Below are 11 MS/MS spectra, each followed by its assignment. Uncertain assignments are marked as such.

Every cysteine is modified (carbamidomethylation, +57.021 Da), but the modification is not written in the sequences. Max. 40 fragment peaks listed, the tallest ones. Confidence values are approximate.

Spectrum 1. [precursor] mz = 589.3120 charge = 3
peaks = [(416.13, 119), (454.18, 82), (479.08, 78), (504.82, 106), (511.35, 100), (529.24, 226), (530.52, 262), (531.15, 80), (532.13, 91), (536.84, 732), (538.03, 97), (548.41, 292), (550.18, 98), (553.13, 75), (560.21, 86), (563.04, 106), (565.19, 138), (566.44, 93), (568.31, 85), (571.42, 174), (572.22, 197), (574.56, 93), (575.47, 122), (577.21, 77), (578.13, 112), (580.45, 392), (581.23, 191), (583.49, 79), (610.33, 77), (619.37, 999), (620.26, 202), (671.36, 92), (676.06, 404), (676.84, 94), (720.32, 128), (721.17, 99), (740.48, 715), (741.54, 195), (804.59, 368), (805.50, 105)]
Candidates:
#1 SAQEIAASNLASTHPIR [90%]
Calculated mass: 1764.9119 Da | Bonds covered: 5 of 16 | Protein match: 14-3-3 domain-containing protein (KP509_37G003300, A0A8T2Q4X2) | Order not shown by the fragments: S1-A2, Q3-E4, N9-R17
Fragment annotation:
416.13: b4
504.82: y9++
511.35: b5-H2O
529.24: b5
536.84: y15+++
548.41: y10++
572.22: b12++ or a6
610.33: y12-H2O++
619.37: y12++
671.36: b7
676.06: y13++
804.59: y15++

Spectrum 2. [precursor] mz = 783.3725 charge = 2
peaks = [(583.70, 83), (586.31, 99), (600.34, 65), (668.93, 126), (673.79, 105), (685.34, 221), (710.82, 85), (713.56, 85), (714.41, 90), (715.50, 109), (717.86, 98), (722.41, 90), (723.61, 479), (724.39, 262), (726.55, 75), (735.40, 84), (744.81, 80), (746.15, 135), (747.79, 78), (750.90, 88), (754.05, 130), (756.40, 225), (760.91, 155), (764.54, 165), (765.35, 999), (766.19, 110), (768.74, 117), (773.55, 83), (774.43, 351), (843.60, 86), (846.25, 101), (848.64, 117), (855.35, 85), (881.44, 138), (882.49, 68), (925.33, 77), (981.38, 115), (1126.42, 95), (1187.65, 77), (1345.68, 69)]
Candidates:
#1 NADGDIVSAIM(+15.99)ELTT [90%]
Calculated mass: 1564.7291 Da | Bonds covered: 4 of 14 | Protein match: NAC-A/B domain-containing protein (KP509_26G019100, A0A8T2RK52) | Order not shown by the fragments: N1-I6, S8-A9, I10-L13
Fragment annotation:
586.31: b6
685.34: b7
723.61: y6
774.43: p-H2O++
843.60: b9
881.44: y8
882.49: y8 13C
1345.68: b13

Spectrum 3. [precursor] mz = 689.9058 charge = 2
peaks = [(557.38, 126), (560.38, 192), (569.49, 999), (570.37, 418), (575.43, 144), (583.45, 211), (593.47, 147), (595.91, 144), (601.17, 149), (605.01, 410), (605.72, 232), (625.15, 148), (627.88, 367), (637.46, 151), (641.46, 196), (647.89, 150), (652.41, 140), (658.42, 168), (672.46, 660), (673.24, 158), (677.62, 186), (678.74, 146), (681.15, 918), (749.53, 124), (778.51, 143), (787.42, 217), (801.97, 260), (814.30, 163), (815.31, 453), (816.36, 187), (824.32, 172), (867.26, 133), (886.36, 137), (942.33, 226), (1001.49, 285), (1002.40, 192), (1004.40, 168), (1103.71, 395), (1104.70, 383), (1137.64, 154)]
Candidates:
#1 VAAPLLGRPLDEK [90%]
Calculated mass: 1377.7980 Da | Bonds covered: 5 of 12 | Order not shown by the fragments: V1-A2, P4-L6, G7-R8, P9-D11, E12-K13
Fragment annotation:
569.49: y10++
601.17: y5
605.01: y11++
681.15: p-H2O++
778.51: b8
814.30: y7
1103.71: b11
1137.64: y10

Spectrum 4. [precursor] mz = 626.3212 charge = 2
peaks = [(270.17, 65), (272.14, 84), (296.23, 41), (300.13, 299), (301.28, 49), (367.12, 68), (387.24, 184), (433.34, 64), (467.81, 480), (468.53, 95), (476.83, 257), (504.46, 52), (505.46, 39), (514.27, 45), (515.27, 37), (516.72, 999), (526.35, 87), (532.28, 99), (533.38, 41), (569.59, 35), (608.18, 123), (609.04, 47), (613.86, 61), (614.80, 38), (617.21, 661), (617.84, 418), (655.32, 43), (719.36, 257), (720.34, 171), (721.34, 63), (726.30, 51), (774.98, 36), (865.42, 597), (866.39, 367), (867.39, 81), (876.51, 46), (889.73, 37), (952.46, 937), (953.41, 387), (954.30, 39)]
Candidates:
#1 LWSPLEYTSR [99%]
Calculated mass: 1250.6295 Da | Bonds covered: 4 of 9 | Protein match: Beta-hexosaminidase (KP509_04G070400, A0A8T2V0Z8) | Order not shown by the fragments: L1-W2, P4-L5, Y7-R10
Fragment annotation:
272.14: a2
300.13: b2
387.24: b3
433.34: y7++
476.83: y8++
526.35: y4
617.21: p-H2O++
655.32: y5
726.30: b6
865.42: y7
866.39: y7 13C
952.46: y8
953.41: y8 13C

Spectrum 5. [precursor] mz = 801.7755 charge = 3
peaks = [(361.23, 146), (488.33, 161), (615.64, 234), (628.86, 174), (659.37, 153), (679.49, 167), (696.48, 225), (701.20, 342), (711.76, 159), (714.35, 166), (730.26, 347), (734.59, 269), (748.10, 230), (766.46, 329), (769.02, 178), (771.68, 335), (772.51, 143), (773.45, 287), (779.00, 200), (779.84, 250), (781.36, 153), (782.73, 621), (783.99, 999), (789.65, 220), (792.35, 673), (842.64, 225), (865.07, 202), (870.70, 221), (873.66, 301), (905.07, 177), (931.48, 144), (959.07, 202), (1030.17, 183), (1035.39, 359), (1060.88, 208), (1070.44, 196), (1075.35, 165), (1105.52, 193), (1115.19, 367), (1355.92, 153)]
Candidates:
#1 LDSTVISQPAIYVSSLAAVEALR [60%]
Fragment annotation:
488.33: y4
696.48: y13++
781.36: b15++
842.64: y8
873.66: b17++
1115.19: b22++

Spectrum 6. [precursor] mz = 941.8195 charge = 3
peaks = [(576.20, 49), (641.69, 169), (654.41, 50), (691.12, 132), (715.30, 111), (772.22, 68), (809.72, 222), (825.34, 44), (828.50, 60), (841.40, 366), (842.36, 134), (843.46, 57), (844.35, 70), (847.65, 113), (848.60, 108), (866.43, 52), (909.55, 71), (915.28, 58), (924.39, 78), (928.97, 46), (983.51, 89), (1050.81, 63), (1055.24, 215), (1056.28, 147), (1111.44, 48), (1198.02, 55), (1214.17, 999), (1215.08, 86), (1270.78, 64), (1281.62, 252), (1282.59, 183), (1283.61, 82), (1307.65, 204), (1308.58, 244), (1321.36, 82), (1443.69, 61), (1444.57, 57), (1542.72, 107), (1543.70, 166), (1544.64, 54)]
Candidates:
#1 GADSVEGVEATLWQVPETLPEQVLQK [90%]
Calculated mass: 2822.4338 Da | Bonds covered: 6 of 25 | Protein match: NAD(P)H dehydrogenase (quinone) (KP509_35G040600, A0A8T2QGB4) | Order not shown by the fragments: G1-V8, T11-Q14, P16-L19, P20-K26
Fragment annotation:
691.12: y12++
715.30: b8
841.40: y7
842.36: y7 13C
844.35: b9
915.28: b10
1055.24: y18++
1111.44: b12-H2O
1281.62: y11
1282.59: y11 13C
1443.69: b14
1444.57: b14 13C
1542.72: b15

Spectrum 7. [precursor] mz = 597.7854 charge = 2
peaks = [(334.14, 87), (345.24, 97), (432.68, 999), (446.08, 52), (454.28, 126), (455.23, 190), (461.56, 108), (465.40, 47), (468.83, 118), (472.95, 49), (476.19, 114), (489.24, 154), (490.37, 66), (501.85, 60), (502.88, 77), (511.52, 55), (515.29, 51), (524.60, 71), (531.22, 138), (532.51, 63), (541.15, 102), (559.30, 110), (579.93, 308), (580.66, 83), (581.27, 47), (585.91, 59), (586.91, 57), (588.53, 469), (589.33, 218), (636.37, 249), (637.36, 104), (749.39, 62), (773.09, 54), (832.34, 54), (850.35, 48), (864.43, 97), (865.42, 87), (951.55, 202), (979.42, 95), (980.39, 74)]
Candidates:
#1 GDGTDIFGSPTK [99%]
Calculated mass: 1193.5564 Da | Bonds covered: 5 of 11 | Protein match: Xylose isomerase (KP509_03G048400, A0A8T2V7G7) | Order not shown by the fragments: G1-T4, G8-S9, P10-K12
Fragment annotation:
345.24: y3
432.68: y8++
446.08: b5
489.24: y5
490.37: y5 13C
531.22: a6
541.15: b6-H2O
559.30: b6
588.53: p-H2O++
636.37: y6
637.36: y6 13C
749.39: y7
832.34: b9-H2O
850.35: b9
864.43: y8

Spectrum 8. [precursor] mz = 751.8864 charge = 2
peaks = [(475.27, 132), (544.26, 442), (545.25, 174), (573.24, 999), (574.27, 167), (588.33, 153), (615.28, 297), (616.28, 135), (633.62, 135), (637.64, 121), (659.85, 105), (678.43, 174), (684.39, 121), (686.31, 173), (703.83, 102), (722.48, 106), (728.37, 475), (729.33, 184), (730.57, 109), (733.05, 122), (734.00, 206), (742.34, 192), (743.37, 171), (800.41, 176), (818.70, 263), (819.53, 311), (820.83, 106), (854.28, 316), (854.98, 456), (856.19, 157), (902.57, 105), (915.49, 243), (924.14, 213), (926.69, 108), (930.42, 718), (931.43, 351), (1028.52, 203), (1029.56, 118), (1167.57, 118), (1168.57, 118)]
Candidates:
#1 DIFVLDGGLPDWR [99%]
Calculated mass: 1501.7565 Da | Bonds covered: 5 of 12 | Protein match: Sulfurtransferase (KP509_14G038900, A0A8T2T8R1) | Order not shown by the fragments: D1-V4, P10-R13
Fragment annotation:
475.27: b4
573.24: y4
574.27: y4 13C
588.33: b5
686.31: y5
742.34: b7-H2O
800.41: y7
915.49: y8
930.42: b9
931.43: b9 13C
1028.52: y9
1029.56: y9 13C

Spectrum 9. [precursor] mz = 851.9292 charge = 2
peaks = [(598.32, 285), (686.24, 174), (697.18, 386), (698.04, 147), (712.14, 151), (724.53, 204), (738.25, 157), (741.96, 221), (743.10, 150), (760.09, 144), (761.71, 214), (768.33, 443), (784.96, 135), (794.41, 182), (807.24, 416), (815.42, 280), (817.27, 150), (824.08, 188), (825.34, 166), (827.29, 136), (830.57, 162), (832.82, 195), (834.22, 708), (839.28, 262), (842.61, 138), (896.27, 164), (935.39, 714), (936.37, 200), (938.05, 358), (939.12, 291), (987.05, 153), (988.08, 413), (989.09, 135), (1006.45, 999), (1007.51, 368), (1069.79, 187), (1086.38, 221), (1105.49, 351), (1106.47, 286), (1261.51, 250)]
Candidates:
#1 GVVADGVVAQDNQQFR [90%]
Calculated mass: 1701.8434 Da | Bonds covered: 6 of 15 | Protein match: D-2-hydroxyglutarate dehydrogenase (KP509_15G067400, A0A8T2T4E1) | Order not shown by the fragments: G1-V3, A4-D5, G6-V7, D11-R16
Fragment annotation:
598.32: b7
697.18: b8
698.04: b8 13C
724.53: y13++
768.33: b9
807.24: y6
935.39: y7
936.37: y7 13C
1006.45: y8
1007.51: y8 13C
1105.49: y9
1106.47: y9 13C
1261.51: y11

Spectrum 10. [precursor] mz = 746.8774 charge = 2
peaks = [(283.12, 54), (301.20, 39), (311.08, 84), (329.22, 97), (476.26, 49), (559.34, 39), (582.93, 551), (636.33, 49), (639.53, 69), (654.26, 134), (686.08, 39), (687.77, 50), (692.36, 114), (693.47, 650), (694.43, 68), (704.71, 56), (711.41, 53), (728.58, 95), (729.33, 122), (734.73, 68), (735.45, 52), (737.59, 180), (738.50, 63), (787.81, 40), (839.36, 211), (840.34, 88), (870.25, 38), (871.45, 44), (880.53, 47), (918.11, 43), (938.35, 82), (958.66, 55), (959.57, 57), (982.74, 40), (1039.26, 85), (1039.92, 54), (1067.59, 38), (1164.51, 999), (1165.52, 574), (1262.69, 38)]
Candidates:
#1 GGTLPEVFSELMGR [99%]
Calculated mass: 1491.7392 Da | Bonds covered: 7 of 13 | Order not shown by the fragments: G1-T3, S9-E10, L11-R14
Fragment annotation:
301.20: a4
311.08: b4-H2O
329.22: b4
476.26: y4
582.93: y10++
636.33: b7-H2O
639.53: y11++
654.26: b7
692.36: y6
737.59: p-H2O++
839.36: y7
840.34: y7 13C
870.25: b9-H2O
938.35: y8
1067.59: y9
1164.51: y10
1165.52: y10 13C

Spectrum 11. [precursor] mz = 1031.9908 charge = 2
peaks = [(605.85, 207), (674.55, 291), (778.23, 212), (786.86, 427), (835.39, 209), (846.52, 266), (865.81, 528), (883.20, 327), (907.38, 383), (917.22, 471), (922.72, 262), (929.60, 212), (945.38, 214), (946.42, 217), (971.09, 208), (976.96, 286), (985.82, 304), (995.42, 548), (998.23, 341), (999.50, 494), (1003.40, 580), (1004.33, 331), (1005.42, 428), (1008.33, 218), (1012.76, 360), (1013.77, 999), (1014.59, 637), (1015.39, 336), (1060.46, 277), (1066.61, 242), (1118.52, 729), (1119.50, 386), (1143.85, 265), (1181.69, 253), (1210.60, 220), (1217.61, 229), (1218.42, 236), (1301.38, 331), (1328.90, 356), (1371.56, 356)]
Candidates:
#1 VVIDMSSNVDPDVQTNSSR [60%]
Fragment annotation:
846.52: b8
945.38: b9
1003.40: y9
1004.33: y9 13C
1060.46: b10
1118.52: y10
1119.50: y10 13C
1217.61: y11
1371.56: b13

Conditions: The analysed material came from Ceratopteris richardii. Native protein complexes of fern (Ceratopteris richardii) frond extract were separated by size exclusion chromatography to profile co-fractionating proteins. Runs are consecutive fractions of a single separation, with no treatment comparison. Cleaved with trypsin. Instrument for these spectra: Orbitrap Fusion. Fragment tolerance: 0.5 m/z.